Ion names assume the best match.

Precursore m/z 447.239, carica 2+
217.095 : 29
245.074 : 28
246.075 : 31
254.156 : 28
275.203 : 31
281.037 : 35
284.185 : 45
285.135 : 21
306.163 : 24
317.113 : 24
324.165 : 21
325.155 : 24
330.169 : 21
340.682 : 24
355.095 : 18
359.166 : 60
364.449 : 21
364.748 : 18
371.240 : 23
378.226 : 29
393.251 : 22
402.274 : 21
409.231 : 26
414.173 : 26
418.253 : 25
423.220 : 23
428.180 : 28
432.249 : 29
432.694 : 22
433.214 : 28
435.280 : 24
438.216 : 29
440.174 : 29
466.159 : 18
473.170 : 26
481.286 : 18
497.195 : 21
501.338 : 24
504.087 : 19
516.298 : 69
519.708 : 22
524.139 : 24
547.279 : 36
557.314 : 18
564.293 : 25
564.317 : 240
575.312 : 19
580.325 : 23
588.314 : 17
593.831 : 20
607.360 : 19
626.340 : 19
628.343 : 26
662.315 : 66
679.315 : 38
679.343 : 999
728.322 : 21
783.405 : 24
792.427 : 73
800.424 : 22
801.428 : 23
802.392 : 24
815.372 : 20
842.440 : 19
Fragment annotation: {"679.343": "y5", "564.317": "y4", "792.427": "y6", "662.315": "y5-NH3", "547.279": "y4-NH3", "245.074": "internal DE", "418.253": "y3-NH3", "330.169": "b3"}
What it could be:
* TLDELFR: very likely
Modifications: none
Molecular formula: C40H64N10O13
Monoisotopic mass: 892.4654 Da
Matched intensity: 51%
Backbone bonds with an ion: 3 of 6
Organism: Caulobacter vibrioides
Order not shown by the fragments: E4-R7

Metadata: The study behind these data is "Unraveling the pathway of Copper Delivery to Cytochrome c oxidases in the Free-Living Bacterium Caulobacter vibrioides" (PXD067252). Sample from Caulobacter vibrioides NA1000. Conditions of this sample: strain: NA1000; material: whole cells. Enzymatic digestion was performed using trypsin. Mass spectrometer: timsTOF Pro.